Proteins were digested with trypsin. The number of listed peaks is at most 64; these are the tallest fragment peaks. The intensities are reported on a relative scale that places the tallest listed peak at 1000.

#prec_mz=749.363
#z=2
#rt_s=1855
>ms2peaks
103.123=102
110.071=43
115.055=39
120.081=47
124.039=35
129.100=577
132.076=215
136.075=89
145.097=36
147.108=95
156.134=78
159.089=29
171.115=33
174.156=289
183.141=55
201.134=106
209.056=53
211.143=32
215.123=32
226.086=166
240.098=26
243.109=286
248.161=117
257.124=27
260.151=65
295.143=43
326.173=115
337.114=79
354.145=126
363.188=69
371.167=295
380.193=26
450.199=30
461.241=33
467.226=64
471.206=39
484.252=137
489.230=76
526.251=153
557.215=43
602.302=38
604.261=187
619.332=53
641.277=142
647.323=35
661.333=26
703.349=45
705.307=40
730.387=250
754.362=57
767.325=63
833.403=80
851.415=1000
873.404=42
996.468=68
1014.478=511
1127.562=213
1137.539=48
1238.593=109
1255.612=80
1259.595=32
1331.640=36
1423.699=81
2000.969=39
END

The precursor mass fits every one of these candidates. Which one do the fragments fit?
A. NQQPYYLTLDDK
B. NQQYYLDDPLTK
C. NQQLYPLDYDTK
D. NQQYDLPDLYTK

C: NQQLYPLDYDTK. Ion matches (b and y): 4 for A, 5 for B, 12 for C and 5 for D.

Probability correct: 99%
Fragment matches: 136.075: Imm-Y, 211.143: internal-PL, 243.109: b2+, 248.161: y2+, 257.124: internal-QQ, 326.173: internal-PLD, 354.145: b3-NH3+, 363.188: y3+, 371.167: b3+, 467.226: b4-NH3+, 484.252: b4+, 526.251: y4+, 604.261: internal-PLDYD, 641.277: y5+, 705.307: internal-PLDYDT, 754.362: y6+, 833.403: y7-H2O+, 851.415: y7+, 996.468: y8-H2O+, 1014.478: y8+, 1127.562: y9+, 1238.593: y10-NH3+, 1255.612: y10+